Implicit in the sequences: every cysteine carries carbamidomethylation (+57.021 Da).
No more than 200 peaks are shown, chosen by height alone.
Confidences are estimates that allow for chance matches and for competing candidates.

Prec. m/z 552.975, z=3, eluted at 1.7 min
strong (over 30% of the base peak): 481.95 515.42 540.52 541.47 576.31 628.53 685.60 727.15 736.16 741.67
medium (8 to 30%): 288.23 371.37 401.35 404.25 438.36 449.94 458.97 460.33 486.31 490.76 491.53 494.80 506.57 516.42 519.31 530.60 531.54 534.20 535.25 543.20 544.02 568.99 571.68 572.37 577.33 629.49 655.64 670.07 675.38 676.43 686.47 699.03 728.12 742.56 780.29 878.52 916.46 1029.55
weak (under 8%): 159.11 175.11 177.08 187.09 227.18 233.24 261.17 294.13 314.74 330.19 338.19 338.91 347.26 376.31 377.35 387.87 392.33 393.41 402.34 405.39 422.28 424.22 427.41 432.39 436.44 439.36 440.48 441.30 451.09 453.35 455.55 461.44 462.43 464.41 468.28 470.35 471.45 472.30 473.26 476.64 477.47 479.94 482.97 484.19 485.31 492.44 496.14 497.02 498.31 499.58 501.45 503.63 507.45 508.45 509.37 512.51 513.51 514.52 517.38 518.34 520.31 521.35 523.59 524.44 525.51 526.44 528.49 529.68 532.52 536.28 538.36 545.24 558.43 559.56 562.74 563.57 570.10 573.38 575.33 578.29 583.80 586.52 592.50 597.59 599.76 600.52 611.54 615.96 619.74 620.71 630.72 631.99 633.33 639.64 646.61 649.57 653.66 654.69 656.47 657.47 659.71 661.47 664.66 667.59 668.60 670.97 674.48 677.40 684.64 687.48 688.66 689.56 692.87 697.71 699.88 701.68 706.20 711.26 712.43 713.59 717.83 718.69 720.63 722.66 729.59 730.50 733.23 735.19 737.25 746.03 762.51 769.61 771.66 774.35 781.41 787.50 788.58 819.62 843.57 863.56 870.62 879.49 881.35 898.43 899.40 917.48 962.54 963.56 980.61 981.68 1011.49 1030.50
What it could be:
1) SVE(+14.02)ELNTELLNLLR [45%]
2) SVEE(+14.02)LNTELLNLLR [40%]
Positional isomers that this scan does not fully resolve.
Peak labels (first sequence): 288.23: y(2), 401.35: y(3), 515.42: y(4), 628.53: y(5), 741.67: y(6), 371.37: y(6)++, 870.62: y(7), 486.31: y(8)++, 736.16: y(12)++, 330.19: b(3), 572.37: b(5), 787.50: b(7), 916.46: b(8), 458.97: b(8)++, 1029.55: b(9), 685.60: b(12)++, 655.64: y(11)-H2O++, 727.15: y(12)-H2O++, 449.94: b(8)-H2O++, 506.57: b(9)-H2O++, 402.34: y(3) 13C, 516.42: y(4) 13C, 573.38: b(5) 13C, 629.49: y(5) 13C, 742.56: y(6) 13C, 917.48: b(8) 13C, 1030.50: b(9) 13C

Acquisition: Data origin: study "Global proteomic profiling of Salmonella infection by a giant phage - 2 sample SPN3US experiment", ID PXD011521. Enzyme: trypsin. The instrument used was LTQ Orbitrap Velos. Fragment m/z values are accurate only to about 0.5.